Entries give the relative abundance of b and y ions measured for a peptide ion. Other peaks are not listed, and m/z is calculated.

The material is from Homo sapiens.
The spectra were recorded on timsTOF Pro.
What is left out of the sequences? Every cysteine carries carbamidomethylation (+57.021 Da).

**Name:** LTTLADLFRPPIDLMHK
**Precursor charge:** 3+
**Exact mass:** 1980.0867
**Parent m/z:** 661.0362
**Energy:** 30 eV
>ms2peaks
(215.139;9) (b2)
(284.172;100) (y2)
(316.187;35) (b3)
(415.212;11) (y3)
(429.271;31) (b4)
(475.760;55) (y8²⁺)
(500.308;18) (b5)
(528.296;39) (y4)
(553.811;69) (y9²⁺)
(613.351;39) (b11²⁺)
(615.335;9) (b6)
(627.345;20) (y10²⁺)
(643.323;10) (y5)
(683.887;61) (y11²⁺)
(727.406;18) (b13²⁺)
(741.400;43) (y12²⁺)
(776.919;73) (y13²⁺)
(833.461;63) (y14²⁺)
(849.468;48) (b15²⁺)
(853.460;9) (y7)
(875.487;30) (b8)
(883.985;71) (y15²⁺)
(917.998;19) (b16²⁺)
(934.509;55) (y16²⁺)
(950.513;9) (y8)
(1106.614;23) (y9)
(1253.682;22) (y10)

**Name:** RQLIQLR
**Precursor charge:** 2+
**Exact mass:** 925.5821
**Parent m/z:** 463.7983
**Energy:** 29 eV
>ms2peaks
(285.167;75) (b2)
(398.251;73) (b3)
(416.262;25) (y3)
(511.335;91) (b4)
(529.346;40) (y4)
(642.430;74) (y5)
(752.478;100) (b6)
(770.488;41) (y6)

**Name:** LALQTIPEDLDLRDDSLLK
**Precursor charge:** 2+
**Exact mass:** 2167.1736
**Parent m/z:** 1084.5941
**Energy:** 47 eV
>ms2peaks
(260.197;84) (y2)
(298.213;52) (b3)
(373.281;36) (y3)
(426.271;100) (b4)
(460.313;16) (y4)
(527.319;58) (b5)
(575.340;39) (y5)
(640.403;94) (b6)
(690.367;78) (y6)
(737.456;16) (b7)
(846.468;37) (y7)
(959.552;22) (y8)
(981.525;31) (b9)
(1187.663;16) (y10)
(1209.636;15) (b11)
(1528.785;19) (y13)

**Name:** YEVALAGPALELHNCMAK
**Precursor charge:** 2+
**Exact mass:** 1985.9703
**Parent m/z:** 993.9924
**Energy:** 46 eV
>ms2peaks
(293.113;86) (b2)
(349.190;51) (y3)
(392.182;85) (b3)
(463.219;43) (b4)
(509.221;46) (y4)
(576.303;100) (b5)
(623.264;72) (y5)
(647.340;69) (b6)
(704.361;72) (b7)
(760.323;63) (y6)
(872.451;44) (b9)
(873.407;33) (y7)
(985.535;33) (b10)
(1002.450;60) (y8)
(1114.578;11) (b11)
(1115.534;27) (y9)
(1186.571;23) (y10)
(1283.624;30) (y11)
(1340.645;48) (y12)
(1364.721;43) (b13)
(1411.682;68) (y13)
(1524.766;21) (y14)

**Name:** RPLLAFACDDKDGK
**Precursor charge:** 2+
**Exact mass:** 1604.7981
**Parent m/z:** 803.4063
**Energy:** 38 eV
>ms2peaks
(319.161;58) (y3)
(367.245;60) (b3)
(447.256;68) (y4)
(562.283;19) (y5)
(677.310;26) (y6)
(698.435;21) (b6)
(837.341;100) (y7)
(1159.556;21) (b10)
(1402.678;42) (b12)